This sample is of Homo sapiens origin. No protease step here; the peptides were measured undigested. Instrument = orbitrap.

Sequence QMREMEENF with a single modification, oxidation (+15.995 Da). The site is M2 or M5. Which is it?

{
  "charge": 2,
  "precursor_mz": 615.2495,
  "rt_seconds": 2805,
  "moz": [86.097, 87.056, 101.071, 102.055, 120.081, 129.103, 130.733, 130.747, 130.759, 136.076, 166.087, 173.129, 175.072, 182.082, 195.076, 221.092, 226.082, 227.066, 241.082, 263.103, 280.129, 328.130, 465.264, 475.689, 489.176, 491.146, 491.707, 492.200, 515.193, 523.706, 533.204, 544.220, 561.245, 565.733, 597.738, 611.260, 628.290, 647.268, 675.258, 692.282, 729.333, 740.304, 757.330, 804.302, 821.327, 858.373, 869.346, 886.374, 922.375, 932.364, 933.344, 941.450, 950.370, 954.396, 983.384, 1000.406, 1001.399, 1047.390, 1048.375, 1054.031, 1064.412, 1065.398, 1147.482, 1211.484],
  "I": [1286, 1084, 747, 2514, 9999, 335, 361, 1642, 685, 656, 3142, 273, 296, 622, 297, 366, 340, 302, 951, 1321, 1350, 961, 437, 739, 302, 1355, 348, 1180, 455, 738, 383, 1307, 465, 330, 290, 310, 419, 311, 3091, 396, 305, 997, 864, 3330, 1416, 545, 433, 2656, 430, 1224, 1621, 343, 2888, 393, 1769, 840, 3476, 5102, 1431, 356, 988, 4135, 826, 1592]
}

Modification at M2 explains b4 at 561.245 and y7 at 954.396; modification at M5 does not. The modification is located at M2, i.e. QM[Oxidation]REMEENF.

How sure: very strong
Identified fragments:
- immonium N, 87.056
- a1, 101.071
- immonium E, 102.055
- immonium F, 120.081
- y1, 166.087
- y2-NH3, 263.103
- y2, 280.129
- b7++, 475.689
- b8-H2O++, 523.706
- b4-NH3, 544.220
- b4, 561.245
- b5-CH4SO, 628.290
- b5-NH3, 675.258
- b5, 692.282
- b6-CH4SO, 757.330
- b6-NH3, 804.302
- b6, 821.327
- b7-CH4SO, 886.374
- a7, 922.375
- b7-H2O, 932.364
- b7-NH3, 933.344
- b7, 950.370
- y7, 954.396
- b8-NH3, 1047.390
- b8, 1064.412